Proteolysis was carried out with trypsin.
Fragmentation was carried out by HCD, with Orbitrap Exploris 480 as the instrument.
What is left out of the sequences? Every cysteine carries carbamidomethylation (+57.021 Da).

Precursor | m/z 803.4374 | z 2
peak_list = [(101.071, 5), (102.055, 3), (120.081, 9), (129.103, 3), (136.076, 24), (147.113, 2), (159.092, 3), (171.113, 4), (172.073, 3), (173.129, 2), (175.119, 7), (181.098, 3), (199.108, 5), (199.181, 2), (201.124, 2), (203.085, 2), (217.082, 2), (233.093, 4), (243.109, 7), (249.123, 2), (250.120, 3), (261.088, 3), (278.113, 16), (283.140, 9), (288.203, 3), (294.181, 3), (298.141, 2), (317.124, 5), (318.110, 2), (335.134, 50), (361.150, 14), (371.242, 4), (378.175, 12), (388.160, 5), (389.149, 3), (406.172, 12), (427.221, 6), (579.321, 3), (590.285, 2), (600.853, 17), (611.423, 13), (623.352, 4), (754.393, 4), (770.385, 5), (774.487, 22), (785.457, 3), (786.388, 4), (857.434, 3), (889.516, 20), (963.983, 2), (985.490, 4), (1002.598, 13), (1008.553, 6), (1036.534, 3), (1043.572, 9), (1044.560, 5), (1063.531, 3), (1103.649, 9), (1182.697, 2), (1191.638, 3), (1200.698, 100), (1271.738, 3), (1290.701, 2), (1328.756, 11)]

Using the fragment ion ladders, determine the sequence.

The neutral mass is 1604.860 Da for the 2+ precursor at m/z 803.4374.

y series, read from the C-terminus, beginning at water plus a proton (19.018):
y1 175.119: +156.101 = R
y2 288.203: +113.084 = L/I
y ion 611.423: +323.220 = an unread stretch
y ion 774.487: +163.064 = Y
y ion 889.516: +115.029 = D
y ion 1002.598: +113.082 = L/I
y ion 1103.649: +101.051 = T
y ion 1200.698: +97.049 = P
y ion 1271.738: +71.040 = A
y ion 1328.756: +57.018 = G
From the last y ion up to MH+: 277.11 = tentatively N + Y, order unknown

The b series is read from the N-terminus and starts from a proton (1.007):
b2 278.113: +277.106 = tentatively N + Y, order unknown
b3 335.134: +57.021 = G
b4 406.172: +71.038 = A

These steps get as far as [277.106 Da]GAPTLDY[323.220 Da]LR, leaving the gaps open. L is written for L/I.

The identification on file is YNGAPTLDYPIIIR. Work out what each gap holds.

277.106 Da is YN, whose residues add up to 277.106.
323.220 Da is PII, whose residues add up to 323.221.
Calculated mass 1604.856 Da; observed 1604.860 Da.

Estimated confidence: 99%
Marked peaks: imm(Y) 136.08 | int(PT-CO) 171.11 | int(NG) 172.07 | y1 175.12 | int(PT-H2O) 181.10 | int(PT) 199.11 | int(NGA) 243.11 | a2 250.12 | b2-NH3 261.09 | b2 278.11 | y2 288.20 | b3-H2O 317.12 | b3-NH3 318.11 | b3 335.13 | a4 378.18 | b4-H2O 388.16 | b4-NH3 389.15 | b4 406.17 | int(PTLD) 427.22 | int(PTLDY) 590.29 | y10^2+ 600.85 | y5 611.42 | y6 774.49 | y7 889.52 | y8 1002.60 | y9 1103.65 | y10-H2O 1182.70 | y10 1200.70 | y11 1271.74 | y12 1328.76